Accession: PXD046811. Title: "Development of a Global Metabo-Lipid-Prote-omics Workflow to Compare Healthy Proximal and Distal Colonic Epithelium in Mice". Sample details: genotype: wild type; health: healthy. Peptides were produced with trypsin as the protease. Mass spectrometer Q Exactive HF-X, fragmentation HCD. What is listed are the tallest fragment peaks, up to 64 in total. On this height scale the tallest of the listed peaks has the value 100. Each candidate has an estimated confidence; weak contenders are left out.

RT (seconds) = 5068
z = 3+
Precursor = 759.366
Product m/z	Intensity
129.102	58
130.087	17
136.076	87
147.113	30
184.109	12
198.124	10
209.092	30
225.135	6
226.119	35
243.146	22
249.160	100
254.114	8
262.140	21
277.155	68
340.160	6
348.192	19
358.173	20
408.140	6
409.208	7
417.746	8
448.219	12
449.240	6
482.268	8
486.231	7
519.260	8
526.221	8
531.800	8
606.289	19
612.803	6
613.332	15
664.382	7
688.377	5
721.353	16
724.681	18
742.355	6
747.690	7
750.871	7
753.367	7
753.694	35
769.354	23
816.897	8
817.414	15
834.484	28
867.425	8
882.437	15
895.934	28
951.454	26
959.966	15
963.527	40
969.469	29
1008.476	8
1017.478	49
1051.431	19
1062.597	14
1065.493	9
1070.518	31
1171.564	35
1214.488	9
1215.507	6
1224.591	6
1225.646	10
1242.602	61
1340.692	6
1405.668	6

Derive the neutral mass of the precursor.
Neutral mass: 2275.076 Da; formula: (m/z − 1.00728) × 3.

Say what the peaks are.
147.11  y1
262.14  y2
409.21  y3
664.38  y5
834.48  y7
417.75  y7++
963.53  y8
482.27  y8++
1062.60  y9
531.80  y9++
613.33  y10++
1340.69  y11
816.90  y13++
867.43  y14++
895.93  y15++
959.97  y16++
1017.48  y17++
721.35  y18+++
243.15  b2
358.17  b3
486.23  b4
1051.43  b9
526.22  b9++
1214.49  b10
1065.49  b18++
129.10  y1-H2O
130.09  y1-NH3
951.45  y16-NH3++
1008.48  y17-H2O++
225.14  b2-H2O
226.12  b2-NH3
340.16  b3-H2O
753.37  precursor-H2O+++
753.69  precursor-NH3+++
408.14  int. YED
136.08  immonium Y

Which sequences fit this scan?
  NKDQGTYEDYVEGLRVFDK, 0.99
Likely co-fragmented peptide: LYATTSLYSAWDK, 2+, precursor 759.88. Ions: b2 277.16, b3 348.19, y3 448.22, b4 449.24, y4 519.26, y5 606.29, y6 769.35, y7 882.44, y8 969.47, y9 1070.52, y10 1171.56, y11 1242.60, y12 1405.67